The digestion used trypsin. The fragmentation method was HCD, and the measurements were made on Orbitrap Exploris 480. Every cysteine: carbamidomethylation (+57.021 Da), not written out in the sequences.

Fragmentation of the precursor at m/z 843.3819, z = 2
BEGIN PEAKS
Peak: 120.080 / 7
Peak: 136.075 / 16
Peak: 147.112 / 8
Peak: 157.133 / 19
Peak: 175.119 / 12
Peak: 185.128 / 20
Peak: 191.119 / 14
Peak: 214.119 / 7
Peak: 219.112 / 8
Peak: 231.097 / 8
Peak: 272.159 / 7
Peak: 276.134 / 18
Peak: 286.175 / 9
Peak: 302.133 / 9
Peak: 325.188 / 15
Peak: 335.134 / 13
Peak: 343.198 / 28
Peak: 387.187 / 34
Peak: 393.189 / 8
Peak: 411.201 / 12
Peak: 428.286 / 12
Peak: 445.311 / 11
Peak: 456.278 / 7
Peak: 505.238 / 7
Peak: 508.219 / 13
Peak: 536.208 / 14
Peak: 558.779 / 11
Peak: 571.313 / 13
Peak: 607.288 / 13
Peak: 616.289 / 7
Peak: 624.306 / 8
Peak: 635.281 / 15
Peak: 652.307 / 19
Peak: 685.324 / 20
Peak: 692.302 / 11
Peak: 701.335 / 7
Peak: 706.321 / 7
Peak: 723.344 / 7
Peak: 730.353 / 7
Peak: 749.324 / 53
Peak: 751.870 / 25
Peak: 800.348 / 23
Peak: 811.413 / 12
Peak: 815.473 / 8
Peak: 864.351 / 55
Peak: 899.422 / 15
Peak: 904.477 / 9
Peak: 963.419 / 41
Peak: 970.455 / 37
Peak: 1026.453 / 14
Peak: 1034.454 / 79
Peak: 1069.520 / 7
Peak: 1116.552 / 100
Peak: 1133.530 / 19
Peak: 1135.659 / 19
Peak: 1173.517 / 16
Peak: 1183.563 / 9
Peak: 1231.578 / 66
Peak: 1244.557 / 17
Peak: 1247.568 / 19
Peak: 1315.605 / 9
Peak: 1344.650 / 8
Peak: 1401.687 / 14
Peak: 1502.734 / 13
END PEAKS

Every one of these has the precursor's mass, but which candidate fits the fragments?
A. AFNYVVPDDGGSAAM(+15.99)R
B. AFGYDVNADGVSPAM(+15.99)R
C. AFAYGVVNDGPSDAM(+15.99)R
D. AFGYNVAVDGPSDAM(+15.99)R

(D)

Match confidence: 0.99
Annotation:
1034.454 y(10)
864.351 y(8)
749.324 y(7)
963.419 y(9)
970.455 y(10)-64
800.348 y(8)-64
685.324 y(7)-64
1247.568 y(12)
652.307 b(6)
1133.530 y(11)
276.134 b(3)
136.075 imm Y
899.422 y(9)-64
635.281 b(6)-17
191.119 a(2)
536.208 b(5)-17
335.134 internal-GYN
508.219 y(4)
175.119 y(1)
692.302 y(6)
1183.563 y(12)-64
393.189 y(3)
219.112 b(2)
706.321 b(7)-17
1069.520 y(11)-64
120.080 imm F
723.344 b(7)